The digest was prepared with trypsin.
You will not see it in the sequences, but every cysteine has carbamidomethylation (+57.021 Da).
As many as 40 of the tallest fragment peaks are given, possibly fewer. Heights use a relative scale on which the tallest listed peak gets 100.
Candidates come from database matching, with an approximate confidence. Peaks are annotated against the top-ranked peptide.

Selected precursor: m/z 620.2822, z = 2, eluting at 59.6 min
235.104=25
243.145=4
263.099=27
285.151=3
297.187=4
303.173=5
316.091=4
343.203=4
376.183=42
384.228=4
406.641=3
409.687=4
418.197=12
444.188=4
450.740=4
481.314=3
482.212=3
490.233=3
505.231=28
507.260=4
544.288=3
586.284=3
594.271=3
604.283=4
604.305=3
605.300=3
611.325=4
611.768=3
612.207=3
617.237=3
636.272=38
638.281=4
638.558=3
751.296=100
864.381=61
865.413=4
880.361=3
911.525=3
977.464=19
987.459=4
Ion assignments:
m/z 303.173: y3 +AGR
m/z 418.197: y4 +D
m/z 505.231: y5 +S
m/z 636.272: y6 +M
m/z 751.296: y7 +D
m/z 864.381: y8 +L
m/z 977.464: y9 +L
m/z 263.099: b2 +DF
m/z 376.183: b3 +L
m/z 604.283: b5 +LD
m/z 586.284: b5-H2O
m/z 235.104: a2
m/z 611.768: parent-NH3^2+
Peptide candidates:
* DFLLDMSDAGR | confident, 99%
PTMs: none; Chemical formula: C52H82N14O19S; Mass error: -8.3 ppm; Bond coverage: 7 of 10; Observed mass: 1238.550 Da